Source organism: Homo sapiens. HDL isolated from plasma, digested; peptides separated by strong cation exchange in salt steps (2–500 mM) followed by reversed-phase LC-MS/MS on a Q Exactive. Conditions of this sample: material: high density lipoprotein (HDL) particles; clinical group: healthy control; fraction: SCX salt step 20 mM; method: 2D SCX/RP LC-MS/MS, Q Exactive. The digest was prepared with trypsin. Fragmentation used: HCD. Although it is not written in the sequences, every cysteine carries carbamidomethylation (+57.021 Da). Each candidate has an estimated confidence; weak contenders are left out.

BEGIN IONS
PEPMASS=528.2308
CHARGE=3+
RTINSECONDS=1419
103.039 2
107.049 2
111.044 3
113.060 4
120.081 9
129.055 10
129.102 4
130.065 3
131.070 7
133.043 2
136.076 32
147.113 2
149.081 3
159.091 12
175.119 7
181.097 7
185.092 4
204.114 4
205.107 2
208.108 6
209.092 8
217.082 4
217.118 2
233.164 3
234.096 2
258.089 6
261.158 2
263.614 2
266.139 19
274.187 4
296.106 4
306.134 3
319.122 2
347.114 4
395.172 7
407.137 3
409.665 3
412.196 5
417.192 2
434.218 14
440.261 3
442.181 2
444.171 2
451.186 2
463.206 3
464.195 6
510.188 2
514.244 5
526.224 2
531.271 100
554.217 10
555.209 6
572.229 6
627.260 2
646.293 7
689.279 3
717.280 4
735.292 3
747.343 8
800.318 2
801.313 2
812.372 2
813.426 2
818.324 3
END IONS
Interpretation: QPWCYTTDPCVR
Probability correct: 0.99
PTMs: only the fixed ones | Elemental formula: C68H99N19O21S2 | Calculated mass: 1581.6704 Da | Explained intensity: 69% | Taxon: Homo sapiens | Order not shown by the fragments: Q1-W3
Marked peaks: immonium C(cam) at 133.043, immonium Y at 136.076, immonium W at 159.091, y1 at 175.119, b2-H2O at 208.108, b2-NH3 at 209.092, int. TD at 217.082, int. PC at 258.089, y4++ at 266.139, y2 at 274.187, int. WC-CO at 319.122, int. WC at 347.114, b3-NH3 at 395.172, b3 at 412.196, y3-NH3 at 417.192, y3 at 434.218, int. PWC at 444.171, y4-NH3 at 514.244, y4 at 531.271, b4-H2O at 554.217, b4 at 572.229, y5 at 646.293, b5-H2O at 717.280, b5 at 735.292, y6 at 747.343, b6-H2O at 818.324